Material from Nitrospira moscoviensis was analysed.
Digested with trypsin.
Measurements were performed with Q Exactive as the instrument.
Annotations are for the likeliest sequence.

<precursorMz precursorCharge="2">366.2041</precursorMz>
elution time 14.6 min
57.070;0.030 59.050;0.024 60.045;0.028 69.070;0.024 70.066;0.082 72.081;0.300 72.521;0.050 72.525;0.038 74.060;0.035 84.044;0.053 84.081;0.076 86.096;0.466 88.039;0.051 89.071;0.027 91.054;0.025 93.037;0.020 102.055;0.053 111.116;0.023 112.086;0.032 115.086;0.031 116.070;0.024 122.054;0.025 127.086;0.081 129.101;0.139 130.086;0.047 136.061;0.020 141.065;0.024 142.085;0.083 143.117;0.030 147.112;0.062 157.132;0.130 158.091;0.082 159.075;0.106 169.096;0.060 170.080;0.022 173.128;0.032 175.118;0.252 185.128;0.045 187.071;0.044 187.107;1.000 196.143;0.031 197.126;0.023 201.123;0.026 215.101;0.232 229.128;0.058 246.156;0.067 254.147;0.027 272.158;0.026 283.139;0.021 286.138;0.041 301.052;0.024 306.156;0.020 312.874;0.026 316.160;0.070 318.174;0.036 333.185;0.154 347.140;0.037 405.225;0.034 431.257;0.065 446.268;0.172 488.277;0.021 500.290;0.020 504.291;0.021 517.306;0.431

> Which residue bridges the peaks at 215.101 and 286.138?
The separation is 71.037, consistent with alanine (A) at residue mass 71.037.

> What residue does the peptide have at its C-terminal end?
R, that is, arginine.

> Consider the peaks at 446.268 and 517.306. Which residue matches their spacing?
The spacing of 71.038 matches alanine (A), whose residue mass is 71.037.

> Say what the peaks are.
60.045 = immonium S, 72.081 = immonium V, 86.096 = immonium L/I, 88.039 = a1+, 112.086 = immonium R-NH3, 141.065 = SA-H2O internal, 157.132 = AI-CO internal, 158.091 = y1-NH3+, 159.075 = SA internal, 173.128 = IS-CO internal, 175.118 = y1+, 185.128 = AI internal, 187.107 = a2+, 201.123 = IS internal, 215.101 = b2+, 229.128 = y2-NH3+, 246.156 = y2+, 254.147 = AIS-H2O internal, 272.158 = AIS internal, 286.138 = b3+, 316.160 = y3-NH3+, 333.185 = y3+, 446.268 = y4+, 517.306 = y5+

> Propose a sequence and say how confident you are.
DVAISAR
Conf.: 98%